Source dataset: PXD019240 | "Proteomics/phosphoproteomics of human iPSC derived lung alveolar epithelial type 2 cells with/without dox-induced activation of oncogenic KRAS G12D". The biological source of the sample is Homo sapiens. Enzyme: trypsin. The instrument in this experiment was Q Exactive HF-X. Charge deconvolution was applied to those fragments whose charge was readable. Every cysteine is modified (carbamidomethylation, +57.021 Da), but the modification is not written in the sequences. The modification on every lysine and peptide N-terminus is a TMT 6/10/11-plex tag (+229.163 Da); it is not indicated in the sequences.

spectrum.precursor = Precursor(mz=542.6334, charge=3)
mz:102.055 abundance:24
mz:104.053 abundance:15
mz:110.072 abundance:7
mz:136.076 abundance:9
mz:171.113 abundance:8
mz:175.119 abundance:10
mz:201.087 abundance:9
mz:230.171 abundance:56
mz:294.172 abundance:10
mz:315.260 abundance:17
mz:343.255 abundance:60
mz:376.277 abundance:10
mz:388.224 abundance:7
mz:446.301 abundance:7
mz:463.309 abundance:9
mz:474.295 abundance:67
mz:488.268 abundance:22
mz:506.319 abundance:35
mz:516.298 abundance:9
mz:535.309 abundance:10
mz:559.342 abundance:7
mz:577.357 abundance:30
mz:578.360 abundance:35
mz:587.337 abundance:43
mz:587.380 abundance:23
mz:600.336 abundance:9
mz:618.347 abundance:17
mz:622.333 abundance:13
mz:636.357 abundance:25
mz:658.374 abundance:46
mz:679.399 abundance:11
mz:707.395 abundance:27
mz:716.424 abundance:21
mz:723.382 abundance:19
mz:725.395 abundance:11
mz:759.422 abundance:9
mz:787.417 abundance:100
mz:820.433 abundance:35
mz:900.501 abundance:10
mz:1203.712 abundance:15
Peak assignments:
y1 175.119
y5 622.333
y6 723.382
y7 820.433
b3 535.309
b4 636.357
b5 707.395
b4-18 618.347
a5 679.399
Imm-Y 136.076
intact tag 230.171
Leading candidate: FGTTAVPTYQVGR (confident, 99%)
Modifications: only the fixed ones
Calculated mass: 1624.8776 Da
Cleavages seen: 7 of 12
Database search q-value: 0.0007
Taxon: Homo sapiens
Measured neutral mass: 1624.878 Da
Stretches of unproven order: F1-T3, Y9-G12